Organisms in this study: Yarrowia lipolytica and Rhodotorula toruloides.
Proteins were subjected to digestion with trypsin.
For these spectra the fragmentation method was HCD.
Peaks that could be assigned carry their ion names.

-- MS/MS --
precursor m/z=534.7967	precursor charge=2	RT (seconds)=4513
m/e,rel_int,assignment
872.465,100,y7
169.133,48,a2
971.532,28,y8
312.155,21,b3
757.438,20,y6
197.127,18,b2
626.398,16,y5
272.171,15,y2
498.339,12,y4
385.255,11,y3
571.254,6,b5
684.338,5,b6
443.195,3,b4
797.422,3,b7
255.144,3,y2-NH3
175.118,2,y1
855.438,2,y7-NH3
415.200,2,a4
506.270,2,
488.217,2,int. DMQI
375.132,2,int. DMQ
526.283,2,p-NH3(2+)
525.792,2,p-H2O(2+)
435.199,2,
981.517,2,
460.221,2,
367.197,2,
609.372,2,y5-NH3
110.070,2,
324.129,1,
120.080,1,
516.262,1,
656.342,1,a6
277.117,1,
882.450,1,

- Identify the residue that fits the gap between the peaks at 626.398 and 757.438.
  It works out to 131.040, which fits methionine (M) (residue mass 131.040).

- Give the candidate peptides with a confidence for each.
  PVDMQILPR
Posterior probability: 99%

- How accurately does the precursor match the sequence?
  Calculation gives m/z 534.7972, hence an error of -0.8 ppm.

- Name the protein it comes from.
  BY PROTMAP: gi|647397055|emb|CDR39823.1| RHTO0S04e10198g1_1 [Rhodosporidium toruloides] (FGENESH: predicted gene_1.416, A0A0K3C7T5, Rhodotorula toruloides), residues 1096 to 1104 (shared; other genes: 3).

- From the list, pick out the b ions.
  b2, b3, b4, b5, b6 and b7.